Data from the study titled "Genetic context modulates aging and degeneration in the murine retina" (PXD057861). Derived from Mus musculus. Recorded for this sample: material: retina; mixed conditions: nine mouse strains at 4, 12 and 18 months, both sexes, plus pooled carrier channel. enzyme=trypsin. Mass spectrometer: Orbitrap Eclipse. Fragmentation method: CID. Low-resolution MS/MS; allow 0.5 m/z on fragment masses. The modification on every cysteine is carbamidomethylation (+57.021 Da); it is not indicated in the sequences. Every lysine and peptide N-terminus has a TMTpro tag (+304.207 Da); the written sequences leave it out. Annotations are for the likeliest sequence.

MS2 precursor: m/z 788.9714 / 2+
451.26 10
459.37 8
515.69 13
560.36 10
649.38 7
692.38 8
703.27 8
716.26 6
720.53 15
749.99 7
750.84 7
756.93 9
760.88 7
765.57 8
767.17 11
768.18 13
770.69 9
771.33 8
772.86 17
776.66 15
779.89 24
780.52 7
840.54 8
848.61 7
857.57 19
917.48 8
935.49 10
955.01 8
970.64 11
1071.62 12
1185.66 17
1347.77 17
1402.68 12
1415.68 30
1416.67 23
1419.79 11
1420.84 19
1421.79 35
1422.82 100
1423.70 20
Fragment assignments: 692.38 a4+, 703.27 b4-NH3+, 720.53 b4+, 779.89 parent-H2O++, 840.54 y8-NH3+, 848.61 b5+, 857.57 y8+, 917.48 b6-H2O+, 935.49 b6+, 970.64 y9+, 1071.62 y10+, 1185.66 y11+, 1402.68 b11+
Possible peptides:
1) SNTIQSLAAIVR (confidence 99%)
PTMs: only the fixed ones
Molecular formula: C62[13C]7H122N18[15N]2O21
Error: +0.9 ppm
Share of listed intensity explained: 27%
Bond coverage: 7 of 11
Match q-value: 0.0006
From protein: Guanine nucleotide-binding protein G(o) subunit alpha (Gnao1, P18872)
Residues: 75-86
Organism: Mus musculus
Neutral mass: 1575.928 Da
Cleavage: one end was not made by the enzyme
Residues the ladder does not order: L7-V11